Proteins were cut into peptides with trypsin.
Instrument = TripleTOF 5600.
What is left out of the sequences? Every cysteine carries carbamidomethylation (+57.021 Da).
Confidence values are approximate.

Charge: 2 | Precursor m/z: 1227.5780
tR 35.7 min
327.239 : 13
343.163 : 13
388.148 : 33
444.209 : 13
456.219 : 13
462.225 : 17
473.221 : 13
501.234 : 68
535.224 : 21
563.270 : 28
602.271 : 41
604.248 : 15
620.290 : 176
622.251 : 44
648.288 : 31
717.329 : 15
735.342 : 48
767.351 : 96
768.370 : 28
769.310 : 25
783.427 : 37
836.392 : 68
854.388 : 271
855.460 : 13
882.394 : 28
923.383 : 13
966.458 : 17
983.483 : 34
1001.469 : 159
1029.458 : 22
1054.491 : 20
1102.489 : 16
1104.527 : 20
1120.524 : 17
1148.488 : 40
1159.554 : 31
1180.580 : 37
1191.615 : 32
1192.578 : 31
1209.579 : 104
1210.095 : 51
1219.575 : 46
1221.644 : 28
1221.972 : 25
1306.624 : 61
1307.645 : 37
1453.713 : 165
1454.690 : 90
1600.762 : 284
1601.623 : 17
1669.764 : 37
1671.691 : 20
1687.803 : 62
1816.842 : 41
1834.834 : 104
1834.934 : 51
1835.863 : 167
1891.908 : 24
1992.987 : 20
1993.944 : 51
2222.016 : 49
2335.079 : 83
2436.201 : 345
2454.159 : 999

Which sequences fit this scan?
1) AALVADEIAEHADFFSFGTNDLT (0.99)

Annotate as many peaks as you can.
{"2454.159": "parent", "1600.762": "b15", "854.388": "y8", "620.290": "y6", "1453.713": "b14", "1001.469": "y9", "1834.834": "b17", "767.351": "y7", "2335.079": "b22", "836.392": "y8-H2O", "1687.803": "b16", "1306.624": "b13", "2222.016": "b21", "602.271": "y6-H2O", "1816.842": "b17-H2O", "783.427": "b8", "1669.764": "b16-H2O", "388.148": "int GTND", "1191.615": "b12", "1159.554": "b22-NH3++", "563.270": "y5", "1891.908": "b18", "462.225": "y4", "1102.489": "b21-H2O++", "343.163": "int NDL", "444.209": "y4-H2O"}

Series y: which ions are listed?
y4, y5, y6, y7, y8 and y9.

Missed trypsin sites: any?
It has none.

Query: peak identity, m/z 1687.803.
It is b16 at m/z 1687.803: the first 16 residues (AALVADEIAEHADFFS), charge 1+.

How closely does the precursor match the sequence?
theoretical_mz=1227.5766; error=+1.1 ppm.